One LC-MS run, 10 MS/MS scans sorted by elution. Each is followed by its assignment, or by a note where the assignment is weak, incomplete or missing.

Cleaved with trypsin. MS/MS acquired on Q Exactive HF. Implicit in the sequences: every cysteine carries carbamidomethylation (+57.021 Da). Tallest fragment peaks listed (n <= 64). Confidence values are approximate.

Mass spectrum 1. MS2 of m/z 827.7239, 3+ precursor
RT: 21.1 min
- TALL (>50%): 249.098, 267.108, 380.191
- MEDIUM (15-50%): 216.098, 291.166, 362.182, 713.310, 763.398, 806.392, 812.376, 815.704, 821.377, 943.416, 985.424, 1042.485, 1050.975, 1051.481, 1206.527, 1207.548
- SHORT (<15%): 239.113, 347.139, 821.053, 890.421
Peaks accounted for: {"y3": 291.166, "y7": 713.310, "y8": 812.376, "y9": 943.416, "y10": 1042.485, "y19++": 1051.481, "b2": 267.108, "b3": 380.191, "b2-H2O": 249.098, "b3-H2O": 362.182, "a2": 239.113}
Interpretation: EHIIKN[Deamidated]HDGHQEVMVGYSDSGK
Est. probability: 45%
Next best: EHIIKNHDGHQEVMVGYSDSGK isolated at M+1 (confidence 35%); EHIIKNHDGHQ[Deamidated]EVMVGYSDSGK (confidence 10%)
Precursor neutral mass: 2480.150 Da

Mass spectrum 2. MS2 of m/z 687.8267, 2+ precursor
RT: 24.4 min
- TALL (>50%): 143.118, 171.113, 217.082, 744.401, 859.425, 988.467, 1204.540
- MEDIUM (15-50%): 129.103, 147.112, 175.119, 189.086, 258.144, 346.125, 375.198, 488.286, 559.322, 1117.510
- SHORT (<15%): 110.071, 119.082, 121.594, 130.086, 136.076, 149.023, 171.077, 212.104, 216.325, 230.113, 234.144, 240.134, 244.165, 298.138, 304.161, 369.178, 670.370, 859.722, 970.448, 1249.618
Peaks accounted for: none made
Interpretation: no peptide assigned
Precursor neutral mass: 1373.639 Da

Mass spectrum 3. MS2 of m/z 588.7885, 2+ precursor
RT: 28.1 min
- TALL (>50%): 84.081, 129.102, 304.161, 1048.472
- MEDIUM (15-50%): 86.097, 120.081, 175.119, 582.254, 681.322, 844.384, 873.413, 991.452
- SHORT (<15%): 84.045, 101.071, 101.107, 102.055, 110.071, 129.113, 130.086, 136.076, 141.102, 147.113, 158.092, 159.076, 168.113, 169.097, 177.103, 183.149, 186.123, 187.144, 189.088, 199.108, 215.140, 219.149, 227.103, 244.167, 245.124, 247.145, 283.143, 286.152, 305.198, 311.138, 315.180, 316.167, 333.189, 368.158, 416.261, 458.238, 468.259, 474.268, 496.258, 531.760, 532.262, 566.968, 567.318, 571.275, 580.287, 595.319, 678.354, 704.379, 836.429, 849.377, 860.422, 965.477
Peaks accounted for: none made
Interpretation: unassigned
Precursor neutral mass: 1175.562 Da

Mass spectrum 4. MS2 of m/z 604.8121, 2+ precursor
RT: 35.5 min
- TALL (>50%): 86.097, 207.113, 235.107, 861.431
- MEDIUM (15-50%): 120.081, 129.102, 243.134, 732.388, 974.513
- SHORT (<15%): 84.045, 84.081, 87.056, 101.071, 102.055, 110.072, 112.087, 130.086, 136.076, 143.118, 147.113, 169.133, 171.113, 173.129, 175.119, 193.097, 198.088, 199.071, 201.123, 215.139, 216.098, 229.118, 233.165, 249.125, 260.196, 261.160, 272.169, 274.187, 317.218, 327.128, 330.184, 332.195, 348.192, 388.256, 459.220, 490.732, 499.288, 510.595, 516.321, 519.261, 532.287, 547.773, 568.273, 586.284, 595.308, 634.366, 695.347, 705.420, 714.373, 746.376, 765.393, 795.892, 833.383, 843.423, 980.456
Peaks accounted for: none made
Interpretation: unidentified
Precursor neutral mass: 1207.610 Da

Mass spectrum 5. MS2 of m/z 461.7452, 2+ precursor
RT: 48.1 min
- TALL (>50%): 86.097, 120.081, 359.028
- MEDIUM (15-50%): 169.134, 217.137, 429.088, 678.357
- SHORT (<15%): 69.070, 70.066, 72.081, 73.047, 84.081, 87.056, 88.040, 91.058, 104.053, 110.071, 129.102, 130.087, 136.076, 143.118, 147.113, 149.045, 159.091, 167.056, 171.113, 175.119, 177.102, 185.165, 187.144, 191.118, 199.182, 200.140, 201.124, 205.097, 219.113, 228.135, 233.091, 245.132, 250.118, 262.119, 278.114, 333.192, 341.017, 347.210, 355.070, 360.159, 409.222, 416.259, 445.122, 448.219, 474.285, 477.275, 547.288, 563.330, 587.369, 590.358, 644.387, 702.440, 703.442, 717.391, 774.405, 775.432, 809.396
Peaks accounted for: {"y1": 147.113, "y2": 333.192, "y3": 448.219, "y4": 547.288, "y6": 717.391, "b2": 205.097, "b3": 262.119, "y1-H2O": 129.102, "y1-NH3": 130.087, "a2": 177.102, "int. GGI": 228.135, "imm V": 72.081, "imm K-NH3": 84.081, "imm L/I": 86.097, "imm D": 88.040, "imm F": 120.081, "imm W": 159.091}
Interpretation: FGGIVDWK isolated at M+1
Est. probability: 95%
Modified residues: none; Backbone bonds with an ion: 6 of 7; Precursor neutral mass: 921.476 Da (M+1 peak); Order taken from the database: F1-G2

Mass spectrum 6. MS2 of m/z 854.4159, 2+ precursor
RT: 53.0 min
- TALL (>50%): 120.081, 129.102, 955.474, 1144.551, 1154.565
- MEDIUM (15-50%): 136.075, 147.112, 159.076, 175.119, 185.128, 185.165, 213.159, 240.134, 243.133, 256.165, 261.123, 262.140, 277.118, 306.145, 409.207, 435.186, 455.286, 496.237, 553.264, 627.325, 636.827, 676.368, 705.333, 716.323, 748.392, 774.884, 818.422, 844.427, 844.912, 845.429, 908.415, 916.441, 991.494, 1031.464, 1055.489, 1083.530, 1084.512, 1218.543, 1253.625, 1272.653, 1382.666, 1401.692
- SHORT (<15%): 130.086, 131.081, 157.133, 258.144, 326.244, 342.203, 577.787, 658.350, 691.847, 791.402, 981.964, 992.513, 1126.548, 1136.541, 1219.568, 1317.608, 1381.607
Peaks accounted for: {"y1": 147.112, "y2": 262.140, "y3": 409.207, "y4": 496.237, "y5": 553.264, "y6": 716.323, "y8": 916.441, "y9": 1031.464, "y10": 1144.551, "y11": 1272.653, "y11++": 636.827, "y12": 1401.692, "y13++": 774.884, "b2": 159.076, "b3": 306.145, "b4": 435.186, "b6": 676.368, "b7": 791.402, "b9": 991.494, "b10": 1154.565, "b10++": 577.787, "y1-H2O": 129.102, "y1-NH3": 130.086, "y10-H2O": 1126.548, "b6-H2O": 658.350, "a2": 131.081, "prec-H2O++": 844.912, "int. EK-H2O": 240.134, "int. EK": 258.144, "int. FE": 277.118, "imm F": 120.081, "imm Y": 136.075}
Interpretation: SAFEKLDSIYGSFDK isolated at M+1
Est. probability: 99%
Modified residues: none; Backbone bonds with an ion: 12 of 14; Precursor neutral mass: 1706.817 Da (M+1 peak); Order taken from the database: S1-A2, S8-I9

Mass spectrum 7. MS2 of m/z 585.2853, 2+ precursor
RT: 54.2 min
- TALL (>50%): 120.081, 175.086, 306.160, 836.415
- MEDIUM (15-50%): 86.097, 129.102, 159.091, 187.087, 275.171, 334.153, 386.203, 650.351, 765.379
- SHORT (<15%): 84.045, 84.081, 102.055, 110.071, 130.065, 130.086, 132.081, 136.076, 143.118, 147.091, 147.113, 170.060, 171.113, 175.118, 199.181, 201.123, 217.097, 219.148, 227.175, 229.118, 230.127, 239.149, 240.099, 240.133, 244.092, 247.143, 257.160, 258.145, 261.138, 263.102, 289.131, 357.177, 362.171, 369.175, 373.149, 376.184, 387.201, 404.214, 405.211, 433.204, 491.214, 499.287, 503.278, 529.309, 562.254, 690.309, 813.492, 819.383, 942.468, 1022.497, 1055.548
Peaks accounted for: none made
Interpretation: no confident match
Precursor neutral mass: 1168.556 Da

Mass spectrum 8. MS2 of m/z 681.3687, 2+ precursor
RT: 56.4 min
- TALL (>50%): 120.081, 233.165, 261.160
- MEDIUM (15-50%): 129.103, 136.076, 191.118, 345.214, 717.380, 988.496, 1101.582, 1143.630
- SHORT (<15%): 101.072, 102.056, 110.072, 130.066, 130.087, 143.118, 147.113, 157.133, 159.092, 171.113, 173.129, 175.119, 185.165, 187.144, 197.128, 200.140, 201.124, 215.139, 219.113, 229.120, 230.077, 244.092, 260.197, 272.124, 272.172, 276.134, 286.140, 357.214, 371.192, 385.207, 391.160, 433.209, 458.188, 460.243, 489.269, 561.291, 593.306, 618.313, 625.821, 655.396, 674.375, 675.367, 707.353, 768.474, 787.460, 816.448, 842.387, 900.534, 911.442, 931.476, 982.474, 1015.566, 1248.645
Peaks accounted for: none made
Interpretation: no peptide assigned
Precursor neutral mass: 1360.723 Da

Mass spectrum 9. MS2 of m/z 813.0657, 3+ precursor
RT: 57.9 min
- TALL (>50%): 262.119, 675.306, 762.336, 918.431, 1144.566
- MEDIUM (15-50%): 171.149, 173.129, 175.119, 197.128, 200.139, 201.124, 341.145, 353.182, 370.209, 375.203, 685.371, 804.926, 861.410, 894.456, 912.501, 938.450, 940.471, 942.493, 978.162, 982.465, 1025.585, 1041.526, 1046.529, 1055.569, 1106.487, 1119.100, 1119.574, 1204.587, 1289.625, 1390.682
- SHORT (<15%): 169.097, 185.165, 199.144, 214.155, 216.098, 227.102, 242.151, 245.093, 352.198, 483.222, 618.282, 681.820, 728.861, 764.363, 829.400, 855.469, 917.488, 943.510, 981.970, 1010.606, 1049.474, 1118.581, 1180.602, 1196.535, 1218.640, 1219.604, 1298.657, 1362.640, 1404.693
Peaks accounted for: {"y7": 894.456, "y8": 1041.526, "y9": 1204.587, "y11": 1404.693, "y14++": 861.410, "y16++": 938.450, "y17++": 981.970, "b2": 262.119, "b3": 375.203, "b2-NH3": 245.093, "int. PGAD": 341.145, "y17++ M+1": 982.465}
Interpretation: FNIVSPGADMSIYFPYTEKEK isolated at M+1
Est. probability: 90%
Modified residues: none; Backbone bonds with an ion: 9 of 20; Precursor neutral mass: 2436.175 Da (M+1 peak); Order taken from the database: F1-N2, P6-G7, A8-M10, S11-I12, P15-K21

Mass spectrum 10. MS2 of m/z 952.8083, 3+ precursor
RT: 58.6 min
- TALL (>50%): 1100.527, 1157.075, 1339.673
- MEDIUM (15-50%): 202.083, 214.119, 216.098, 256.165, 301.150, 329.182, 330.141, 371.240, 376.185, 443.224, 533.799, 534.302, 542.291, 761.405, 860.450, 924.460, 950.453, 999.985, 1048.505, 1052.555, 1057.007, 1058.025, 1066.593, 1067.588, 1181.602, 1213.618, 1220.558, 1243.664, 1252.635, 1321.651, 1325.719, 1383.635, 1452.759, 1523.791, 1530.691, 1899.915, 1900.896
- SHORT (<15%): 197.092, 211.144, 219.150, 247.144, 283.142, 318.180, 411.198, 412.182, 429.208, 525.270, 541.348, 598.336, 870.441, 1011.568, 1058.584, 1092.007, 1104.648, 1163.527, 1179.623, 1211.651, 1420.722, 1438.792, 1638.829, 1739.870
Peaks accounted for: {"y4": 598.336, "y5": 761.405, "y6": 924.460, "y7": 1052.555, "y8": 1181.602, "y9": 1252.635, "y10": 1339.673, "y11": 1452.759, "y12": 1523.791, "y13": 1638.829, "y14": 1739.870, "y14++": 870.441, "y15": 1899.915, "y15++": 950.453, "y16++": 999.985, "y17++": 1057.007, "y18++": 1100.527, "y19++": 1157.075, "y20++": 1213.618, "b2": 214.119, "b3": 301.150, "b4": 429.208, "b5": 542.291, "y10-H2O": 1321.651, "y17-NH3++": 1048.505, "y18-NH3++": 1092.007, "b2-NH3": 197.092, "b3-H2O": 283.142, "b4-H2O": 411.198, "b4-NH3": 412.182, "b5-NH3": 525.270, "int. NS": 202.083, "int. SQ": 216.098, "int. SQL": 329.182, "int. NSQ": 330.141, "int. NSQL": 443.224}
Interpretation: VNSQLISNVCTDALSAEKYYYFIR isolated at M+2
Est. probability: 99%
Modified residues: only the fixed ones; Backbone bonds with an ion: 19 of 23; Precursor neutral mass: 2855.403 Da (M+2 peak); Order taken from the database: V1-N2, Y21-R24